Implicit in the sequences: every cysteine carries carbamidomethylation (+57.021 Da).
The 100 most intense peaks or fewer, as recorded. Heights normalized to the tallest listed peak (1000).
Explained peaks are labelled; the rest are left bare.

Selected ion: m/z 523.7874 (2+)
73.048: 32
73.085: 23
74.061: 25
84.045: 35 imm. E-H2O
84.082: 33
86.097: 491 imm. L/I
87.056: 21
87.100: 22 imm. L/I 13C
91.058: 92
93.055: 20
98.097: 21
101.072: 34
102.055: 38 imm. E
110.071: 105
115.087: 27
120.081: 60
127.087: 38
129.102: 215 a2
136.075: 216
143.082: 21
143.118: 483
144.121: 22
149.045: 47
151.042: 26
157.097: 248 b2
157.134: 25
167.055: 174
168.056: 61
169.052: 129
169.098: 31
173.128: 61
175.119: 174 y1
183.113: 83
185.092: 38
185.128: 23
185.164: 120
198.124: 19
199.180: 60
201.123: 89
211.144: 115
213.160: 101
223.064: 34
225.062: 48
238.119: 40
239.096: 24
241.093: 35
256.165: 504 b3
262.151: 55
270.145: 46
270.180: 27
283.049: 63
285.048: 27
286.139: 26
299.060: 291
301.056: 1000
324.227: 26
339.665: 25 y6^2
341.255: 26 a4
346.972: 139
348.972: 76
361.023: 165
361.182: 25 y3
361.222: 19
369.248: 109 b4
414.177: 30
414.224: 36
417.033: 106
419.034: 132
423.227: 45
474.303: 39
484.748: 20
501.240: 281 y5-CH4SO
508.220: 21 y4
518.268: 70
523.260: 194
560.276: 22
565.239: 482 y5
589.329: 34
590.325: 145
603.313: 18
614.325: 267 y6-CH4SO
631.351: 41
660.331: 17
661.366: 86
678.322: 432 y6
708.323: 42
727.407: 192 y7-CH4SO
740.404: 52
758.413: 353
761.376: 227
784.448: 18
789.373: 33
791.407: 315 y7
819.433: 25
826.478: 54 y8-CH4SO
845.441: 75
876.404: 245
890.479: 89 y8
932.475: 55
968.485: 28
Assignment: GVVLIGM(+15.99)GER, probability 99%
Modified residues: oxidation on M7; Elemental formula: C44H79N13O14S; Share of listed intensity explained: 37%; Bond coverage: 7 of 9; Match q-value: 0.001; Protein: Arginine deiminase (arcA, P13981); Species: Pseudomonas aeruginosa; Neutral mass: 1045.560 Da; Stretches of unproven order: G1-V2, G8-E9

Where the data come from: Sample: Pseudomonas aeruginosa BWHPSA046. Sample details: strain: PAO1; material: total cell lysate; extract: streptavidin enrichment of desthiobiotin-clicked proteins. The protease here was trypsin. Acquisition was done on Q Exactive Plus. Charge deconvolution was applied to those fragments whose charge was readable.